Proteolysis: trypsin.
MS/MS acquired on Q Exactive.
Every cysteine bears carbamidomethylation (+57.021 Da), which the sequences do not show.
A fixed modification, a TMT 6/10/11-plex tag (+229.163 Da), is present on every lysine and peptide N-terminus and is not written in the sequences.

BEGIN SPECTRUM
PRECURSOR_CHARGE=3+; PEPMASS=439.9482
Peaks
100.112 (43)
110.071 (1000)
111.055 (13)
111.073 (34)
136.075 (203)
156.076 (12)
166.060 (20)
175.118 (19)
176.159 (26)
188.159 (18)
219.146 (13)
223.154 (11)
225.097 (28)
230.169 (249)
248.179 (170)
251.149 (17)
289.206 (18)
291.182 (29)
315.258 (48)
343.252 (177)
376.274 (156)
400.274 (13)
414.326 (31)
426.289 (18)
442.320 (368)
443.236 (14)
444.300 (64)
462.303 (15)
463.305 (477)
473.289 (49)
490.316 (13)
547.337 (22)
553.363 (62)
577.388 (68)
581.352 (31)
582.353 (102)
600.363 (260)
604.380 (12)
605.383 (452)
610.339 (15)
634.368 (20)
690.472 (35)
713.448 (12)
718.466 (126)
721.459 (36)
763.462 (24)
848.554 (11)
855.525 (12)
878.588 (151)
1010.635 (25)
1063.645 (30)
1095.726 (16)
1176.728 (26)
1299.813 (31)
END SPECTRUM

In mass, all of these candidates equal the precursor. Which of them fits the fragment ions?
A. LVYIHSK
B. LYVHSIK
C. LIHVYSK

A.

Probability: 99%
Ions assigned: {"Imm-H": 110.071, "Imm-H M+1": 111.073, "Imm-Y": 136.075, "y2-H2O++": 223.154, "int(HS)": 225.097, "cleaved tag": 230.169, "int(IH)": 251.149, "a1": 315.258, "b1": 343.252, "y1": 376.274, "a2": 414.326, "b2": 442.320, "y2": 463.305, "a3": 577.388, "y3-H2O": 582.353, "y3": 600.363, "b3": 605.383, "a4": 690.472, "y4": 713.448, "b4": 718.466, "b5": 855.525}